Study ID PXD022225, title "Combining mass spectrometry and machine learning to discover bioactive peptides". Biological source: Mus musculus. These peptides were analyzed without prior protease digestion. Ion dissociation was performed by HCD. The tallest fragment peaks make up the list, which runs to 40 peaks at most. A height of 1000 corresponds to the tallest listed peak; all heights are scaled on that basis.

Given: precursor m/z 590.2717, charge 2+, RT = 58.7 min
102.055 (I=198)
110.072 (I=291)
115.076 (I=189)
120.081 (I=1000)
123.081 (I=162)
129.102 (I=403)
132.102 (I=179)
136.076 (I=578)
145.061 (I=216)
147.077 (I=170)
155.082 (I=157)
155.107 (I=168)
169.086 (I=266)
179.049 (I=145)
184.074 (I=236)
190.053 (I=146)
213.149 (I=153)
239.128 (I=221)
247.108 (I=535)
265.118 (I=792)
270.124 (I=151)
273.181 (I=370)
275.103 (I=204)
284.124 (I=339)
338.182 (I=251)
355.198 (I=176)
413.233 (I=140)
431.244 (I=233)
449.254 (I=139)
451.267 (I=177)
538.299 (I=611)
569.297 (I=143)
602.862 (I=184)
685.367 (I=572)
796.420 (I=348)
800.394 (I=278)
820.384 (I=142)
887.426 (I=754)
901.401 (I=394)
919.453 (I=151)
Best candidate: EYSDFSIRY
Reliability: secure
Other contenders: none in contention
PTMs: none
Calculated monoisotopic mass: 1178.5244 Da
Error: +3.8 ppm
Bond coverage: 6 of 8
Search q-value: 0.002
Species: Mus musculus
Peak identities:
102.055 (I=198) [a1]
110.072 (I=291) [?]
115.076 (I=189) [?]
120.081 (I=1000) [immonium F]
123.081 (I=162) [?]
129.102 (I=403) [?]
132.102 (I=179) [?]
136.076 (I=578) [immonium Y]
145.061 (I=216) [?]
147.077 (I=170) [?]
155.082 (I=157) [?]
155.107 (I=168) [?]
169.086 (I=266) [?]
179.049 (I=145) [?]
184.074 (I=236) [?]
190.053 (I=146) [?]
213.149 (I=153) [?]
239.128 (I=221) [?]
247.108 (I=535) [?]
265.118 (I=792) [a2]
270.124 (I=151) [?]
273.181 (I=370) [?]
275.103 (I=204) [b2-H2O]
284.124 (I=339) [?]
338.182 (I=251) [y2]
355.198 (I=176) [?]
413.233 (I=140) [?]
431.244 (I=233) [?]
449.254 (I=139) [?]
451.267 (I=177) [y3]
538.299 (I=611) [y4]
569.297 (I=143) [?]
602.862 (I=184) [?]
685.367 (I=572) [y5]
796.420 (I=348) [?]
800.394 (I=278) [y6]
820.384 (I=142) [?]
887.426 (I=754) [y7]
901.401 (I=394) [?]
919.453 (I=151) [?]